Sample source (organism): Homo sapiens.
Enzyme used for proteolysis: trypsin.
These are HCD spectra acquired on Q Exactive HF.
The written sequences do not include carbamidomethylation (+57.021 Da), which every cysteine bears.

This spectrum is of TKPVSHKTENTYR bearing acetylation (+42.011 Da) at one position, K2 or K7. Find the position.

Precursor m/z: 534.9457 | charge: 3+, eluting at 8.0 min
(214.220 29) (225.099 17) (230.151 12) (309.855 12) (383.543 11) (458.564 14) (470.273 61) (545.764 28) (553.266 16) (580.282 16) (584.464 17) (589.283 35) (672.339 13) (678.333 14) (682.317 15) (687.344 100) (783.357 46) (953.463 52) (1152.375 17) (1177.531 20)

Assigned site K7: TKPVSHK(+42.01)TENTYR. The fragment evidence, y9++ at 589.283, y11++ at 687.344 and y7 at 953.463, agrees with K7 but not with K2.

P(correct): 99%
Marked peaks: {"553.266": "y4", "682.317": "y5", "783.357": "y6", "953.463": "y7", "545.764": "y8++", "589.283": "y9++", "687.344": "y11++", "458.564": "y11+++", "230.151": "b2", "580.282": "y9-H2O++", "678.333": "y11-H2O++", "225.099": "internal-SH"}